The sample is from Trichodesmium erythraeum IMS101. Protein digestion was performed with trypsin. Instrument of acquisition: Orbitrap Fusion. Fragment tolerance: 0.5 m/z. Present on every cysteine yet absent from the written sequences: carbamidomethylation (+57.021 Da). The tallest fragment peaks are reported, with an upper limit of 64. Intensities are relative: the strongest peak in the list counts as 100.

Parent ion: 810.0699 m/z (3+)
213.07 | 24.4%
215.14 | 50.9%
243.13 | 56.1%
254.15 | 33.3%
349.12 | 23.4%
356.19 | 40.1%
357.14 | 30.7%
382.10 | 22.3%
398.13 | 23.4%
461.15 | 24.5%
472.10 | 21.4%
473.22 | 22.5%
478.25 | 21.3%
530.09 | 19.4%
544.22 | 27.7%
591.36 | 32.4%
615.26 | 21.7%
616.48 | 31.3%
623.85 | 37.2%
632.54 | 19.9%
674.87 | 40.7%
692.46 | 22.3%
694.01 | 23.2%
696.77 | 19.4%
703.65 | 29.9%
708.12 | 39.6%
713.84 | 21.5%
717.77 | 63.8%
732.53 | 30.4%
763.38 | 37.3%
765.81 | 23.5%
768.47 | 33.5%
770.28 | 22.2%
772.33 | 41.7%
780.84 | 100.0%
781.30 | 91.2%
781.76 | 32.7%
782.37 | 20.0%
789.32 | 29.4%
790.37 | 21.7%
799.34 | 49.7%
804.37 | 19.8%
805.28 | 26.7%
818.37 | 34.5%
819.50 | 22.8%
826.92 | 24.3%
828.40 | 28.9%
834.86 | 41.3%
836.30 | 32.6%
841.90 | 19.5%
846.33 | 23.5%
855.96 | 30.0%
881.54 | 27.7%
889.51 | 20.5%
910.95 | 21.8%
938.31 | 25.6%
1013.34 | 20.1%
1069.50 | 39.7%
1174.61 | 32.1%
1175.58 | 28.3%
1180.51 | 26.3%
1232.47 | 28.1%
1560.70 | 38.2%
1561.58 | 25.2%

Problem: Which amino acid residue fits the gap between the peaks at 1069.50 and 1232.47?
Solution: Observed difference: 162.97. Matching residue: tyrosine (Y). Residue mass: 163.06.

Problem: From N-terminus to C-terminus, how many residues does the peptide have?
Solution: Residues: 21.

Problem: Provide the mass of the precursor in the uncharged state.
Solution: M = (m/z − 1.00728) × 3 = 2427.188 Da.

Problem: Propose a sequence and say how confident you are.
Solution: IEIVVNAEPACYNHNIETVSR 99%

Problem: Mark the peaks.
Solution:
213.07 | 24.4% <none>
215.14 | 50.9% <a2>
243.13 | 56.1% <b2>
254.15 | 33.3% <none>
349.12 | 23.4% <none>
356.19 | 40.1% <b3>
357.14 | 30.7% <none>
382.10 | 22.3% <none>
398.13 | 23.4% <none>
461.15 | 24.5% <none>
472.10 | 21.4% <none>
473.22 | 22.5% <none>
478.25 | 21.3% <y8²⁺>
530.09 | 19.4% <none>
544.22 | 27.7% <none>
591.36 | 32.4% <y5>
615.26 | 21.7% <none>
616.48 | 31.3% <none>
623.85 | 37.2% <none>
632.54 | 19.9% <none>
674.87 | 40.7% <none>
692.46 | 22.3% <none>
694.01 | 23.2% <none>
696.77 | 19.4% <y11²⁺>
703.65 | 29.9% <none>
708.12 | 39.6% <none>
713.84 | 21.5% <none>
717.77 | 63.8% <none>
732.53 | 30.4% <y12²⁺>
763.38 | 37.3% <none>
765.81 | 23.5% <none>
768.47 | 33.5% <none>
770.28 | 22.2% <none>
772.33 | 41.7% <none>
780.84 | 100.0% <y13²⁺>
781.30 | 91.2% <none>
781.76 | 32.7% <none>
782.37 | 20.0% <none>
789.32 | 29.4% <none>
790.37 | 21.7% <none>
799.34 | 49.7% <none>
804.37 | 19.8% <precursor-H2O³⁺>
805.28 | 26.7% <none>
818.37 | 34.5% <y7>
819.50 | 22.8% <y7 isotope>
826.92 | 24.3% <none>
828.40 | 28.9% <none>
834.86 | 41.3% <none>
836.30 | 32.6% <none>
841.90 | 19.5% <none>
846.33 | 23.5% <none>
855.96 | 30.0% <none>
881.54 | 27.7% <none>
889.51 | 20.5% <none>
910.95 | 21.8% <none>
938.31 | 25.6% <y16²⁺ or y8-NH3>
1013.34 | 20.1% <none>
1069.50 | 39.7% <y9>
1174.61 | 32.1% <none>
1175.58 | 28.3% <none>
1180.51 | 26.3% <none>
1232.47 | 28.1% <y10>
1560.70 | 38.2% <y13>
1561.58 | 25.2% <y13 isotope>

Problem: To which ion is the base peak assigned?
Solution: Ion: y13²⁺. m/z: 780.84. Corresponds to the last 13 residues (PACYNHNIETVSR), charge 2+.